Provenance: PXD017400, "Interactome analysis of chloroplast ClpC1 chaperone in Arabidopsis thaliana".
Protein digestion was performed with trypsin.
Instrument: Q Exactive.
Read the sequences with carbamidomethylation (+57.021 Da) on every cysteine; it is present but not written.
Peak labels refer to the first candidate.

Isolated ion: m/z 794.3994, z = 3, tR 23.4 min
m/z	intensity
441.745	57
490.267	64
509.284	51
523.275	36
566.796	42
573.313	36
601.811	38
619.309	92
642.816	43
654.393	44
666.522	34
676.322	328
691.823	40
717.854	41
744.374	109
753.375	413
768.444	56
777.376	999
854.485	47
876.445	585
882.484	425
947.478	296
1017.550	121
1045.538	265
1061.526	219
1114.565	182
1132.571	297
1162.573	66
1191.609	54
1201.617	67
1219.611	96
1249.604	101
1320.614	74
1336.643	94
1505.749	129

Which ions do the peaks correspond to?
mz,ion
441.745,b8^2
490.267,y4
523.275,b9^2
566.796,b10^2
619.309,y5
654.393,b6
676.322,y6
717.854,b13^2
744.374,b14-H2O^2
753.375,b14^2
768.444,b7
777.376,y7
854.485,a8
876.445,y8
882.484,b8
947.478,y9
1017.550,a9
1045.538,b9
1061.526,y10
1114.565,b10-H2O
1132.571,b10
1162.573,y11
1191.609,a11
1201.617,b11-H2O
1219.611,b11
1249.604,y12
1336.643,y13
1505.749,b14

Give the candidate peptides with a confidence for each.
VLIRGDNNYSSTNAVTGESVER - 99%

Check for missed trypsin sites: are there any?
The chain stayed uncut after R4, which makes 1.

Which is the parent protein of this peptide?
2-isopropylmalate synthase 2, chloroplastic (IPMS2, Q9C550), residues 562 to 583; it is shared, with other genes numbering 3.

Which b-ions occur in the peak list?
b6, b7, b8, b9, b10, b11, b13 and b14.